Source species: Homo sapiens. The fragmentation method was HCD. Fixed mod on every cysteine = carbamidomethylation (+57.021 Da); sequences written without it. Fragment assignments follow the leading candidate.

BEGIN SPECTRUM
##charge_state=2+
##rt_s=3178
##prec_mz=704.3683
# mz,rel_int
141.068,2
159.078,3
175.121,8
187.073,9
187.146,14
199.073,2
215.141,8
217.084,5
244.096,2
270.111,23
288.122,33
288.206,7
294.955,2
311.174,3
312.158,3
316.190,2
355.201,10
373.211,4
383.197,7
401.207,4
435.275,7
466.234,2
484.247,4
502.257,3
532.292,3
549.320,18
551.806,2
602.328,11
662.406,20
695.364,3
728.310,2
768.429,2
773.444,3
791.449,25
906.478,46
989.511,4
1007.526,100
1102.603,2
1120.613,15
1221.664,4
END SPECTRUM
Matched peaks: 159.078: a2; 175.121: y1; 187.073: b2; 187.146: int(TL-CO); 199.073: int(DT-H2O); 215.141: int(TL); 217.084: int(DT); 270.111: b3-H2O; 288.122: b3; 288.206: y2; 316.190: int(TLT); 373.211: a4; 383.197: b4-H2O; 401.207: b4; 435.275: y3; 484.247: b5-H2O; 502.257: b5; 532.292: y4-NH3; 549.320: y4; 551.806: y9-H2O^2; 602.328: y10-H2O^2; 662.406: y5; 695.364: p-H2O^2; 773.444: y6-H2O; 791.449: y6; 906.478: y7; 989.511: y8-H2O; 1007.526: y8; 1102.603: y9-H2O; 1120.613: y9; 1221.664: y10
Best candidate: ADTLTDEINFLR
Estimated confidence: 90%
Other candidates: -
Molecular formula: C61H98N16O22
Precursor error: +12.7 ppm
Cleavages seen: 10 of 11
Measured neutral mass: 1406.722 Da